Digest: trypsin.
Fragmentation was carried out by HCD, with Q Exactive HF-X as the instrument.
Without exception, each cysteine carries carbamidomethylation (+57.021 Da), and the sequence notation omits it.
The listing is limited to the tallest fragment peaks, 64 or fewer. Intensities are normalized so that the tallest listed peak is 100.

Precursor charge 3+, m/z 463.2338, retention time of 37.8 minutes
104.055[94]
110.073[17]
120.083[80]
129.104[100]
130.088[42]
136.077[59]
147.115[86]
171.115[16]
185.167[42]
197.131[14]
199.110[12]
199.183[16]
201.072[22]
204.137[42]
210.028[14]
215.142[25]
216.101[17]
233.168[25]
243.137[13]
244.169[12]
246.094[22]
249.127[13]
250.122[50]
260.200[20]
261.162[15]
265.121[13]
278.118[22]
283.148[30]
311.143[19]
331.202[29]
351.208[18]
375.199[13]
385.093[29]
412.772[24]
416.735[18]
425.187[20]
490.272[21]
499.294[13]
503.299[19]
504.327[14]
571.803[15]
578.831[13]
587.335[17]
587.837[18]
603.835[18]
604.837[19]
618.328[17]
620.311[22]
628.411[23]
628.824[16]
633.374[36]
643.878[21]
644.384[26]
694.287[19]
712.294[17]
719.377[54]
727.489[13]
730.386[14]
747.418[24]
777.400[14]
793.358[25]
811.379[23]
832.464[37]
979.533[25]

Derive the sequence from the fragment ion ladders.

Charge 3+ and m/z 463.2338 put the neutral mass of the precursor at 1386.680 Da.

y series, C-terminal residue first, counted from water plus a proton (19.018):
y1 147.115: +128.097 = K
y2 261.162: +114.047 = N
y3 375.199: +114.037 = N
y4 503.299: +128.100 = K
y5 618.328: +115.029 = D
y6 719.377: +101.049 = T
y7 832.464: +113.087 = L/I
y8 979.533: +147.069 = F
Final y -> MH+: 408.15 = an unassigned stretch

So far the sequence reads <408.15>FLTDKNNK, with masses in place of the unread parts. Each L may be isoleucine.

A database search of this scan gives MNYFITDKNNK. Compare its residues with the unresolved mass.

MNY weighs 408.147, for the gap of 408.15.
Its calculated mass is 1386.660 Da, and the precursor gives 1386.680.

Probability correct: 99%
Peak labels:
104.055  M immonium
120.083  F immonium
129.104  y1-H2O
130.088  y1-NH3
136.077  Y immonium
147.115  y1
246.094  b2
261.162  y2
375.199  y3
416.735  y7++
425.187  internal NYF
490.272  y8++
503.299  y4
571.803  y9++
618.328  y5
620.311  y10-NH3++
628.824  y10++
719.377  y6
832.464  y7
979.533  y8